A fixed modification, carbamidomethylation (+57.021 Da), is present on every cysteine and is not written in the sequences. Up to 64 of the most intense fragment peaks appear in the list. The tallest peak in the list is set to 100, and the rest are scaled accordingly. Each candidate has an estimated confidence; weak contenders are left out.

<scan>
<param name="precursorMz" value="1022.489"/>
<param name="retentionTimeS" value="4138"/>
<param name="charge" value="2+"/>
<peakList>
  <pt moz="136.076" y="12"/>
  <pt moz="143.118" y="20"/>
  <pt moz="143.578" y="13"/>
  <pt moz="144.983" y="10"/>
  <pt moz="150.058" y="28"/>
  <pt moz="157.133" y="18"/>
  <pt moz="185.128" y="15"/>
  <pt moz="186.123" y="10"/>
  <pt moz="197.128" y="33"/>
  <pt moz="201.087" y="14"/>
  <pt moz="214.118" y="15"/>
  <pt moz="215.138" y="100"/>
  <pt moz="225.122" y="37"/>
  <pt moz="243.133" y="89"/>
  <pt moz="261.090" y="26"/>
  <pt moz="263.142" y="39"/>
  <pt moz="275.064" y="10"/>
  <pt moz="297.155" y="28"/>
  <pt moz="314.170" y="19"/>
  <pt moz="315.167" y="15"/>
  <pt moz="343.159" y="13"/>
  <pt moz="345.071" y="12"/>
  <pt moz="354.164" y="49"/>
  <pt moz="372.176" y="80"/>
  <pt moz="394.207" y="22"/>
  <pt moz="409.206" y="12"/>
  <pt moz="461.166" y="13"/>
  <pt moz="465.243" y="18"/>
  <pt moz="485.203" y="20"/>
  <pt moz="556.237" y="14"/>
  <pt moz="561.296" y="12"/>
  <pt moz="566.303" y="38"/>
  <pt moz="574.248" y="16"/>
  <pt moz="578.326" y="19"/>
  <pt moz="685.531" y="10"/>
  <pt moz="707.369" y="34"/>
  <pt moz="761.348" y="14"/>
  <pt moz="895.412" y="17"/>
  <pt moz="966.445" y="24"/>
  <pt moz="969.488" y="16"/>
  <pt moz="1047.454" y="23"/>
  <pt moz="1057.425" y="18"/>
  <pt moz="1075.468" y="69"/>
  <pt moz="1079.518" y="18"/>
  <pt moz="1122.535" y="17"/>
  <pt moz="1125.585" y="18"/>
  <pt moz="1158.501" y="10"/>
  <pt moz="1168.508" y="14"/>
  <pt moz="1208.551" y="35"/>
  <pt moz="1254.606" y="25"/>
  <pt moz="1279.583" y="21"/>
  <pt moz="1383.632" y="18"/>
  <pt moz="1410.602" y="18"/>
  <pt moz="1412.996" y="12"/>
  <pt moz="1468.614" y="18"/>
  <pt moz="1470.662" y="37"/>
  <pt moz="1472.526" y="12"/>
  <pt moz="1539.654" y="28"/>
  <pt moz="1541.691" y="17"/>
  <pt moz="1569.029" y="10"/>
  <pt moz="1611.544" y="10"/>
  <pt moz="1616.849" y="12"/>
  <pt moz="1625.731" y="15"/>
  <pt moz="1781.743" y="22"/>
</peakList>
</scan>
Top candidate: EIEMASEERPPAQALEIM - probable
Modified residues: none; Explained intensity: 44%; Bond coverage: 6 of 17; Protein match: Microtubule-associated protein 4 (MAP4, P27816); Order not fixed by the main ion series: E1-I2, M4-A5, S6-R9, P10-E16
Identified fragments: [(150.058, "y1+"), (263.142, "y2+"), (243.133, "b2+"), (372.176, "b3+"), (574.248, "b5+"), (1075.468, "b9+"), (225.122, "b2-H2O+"), (354.164, "b3-H2O+"), (485.203, "b4-H2O+"), (556.237, "b5-H2O+"), (761.348, "b14-H2O++"), (215.138, "a2+"), (297.155, "internal-PAQ"), (314.170, "internal-ALE"), (394.207, "internal-PPAQ"), (465.243, "internal-PPAQA"), (578.326, "internal-PPAQAL")]

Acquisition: The sample was sourced from Homo sapiens. Sample conditions: clinical group: histologically normal; time: adult; material: CD8+ T cells; extract: basic reversed-phase peptide fractionation; method: basic reversed-phase fractionation, LTQ Orbitrap Elite; fraction: 27. Ions fragmented via HCD.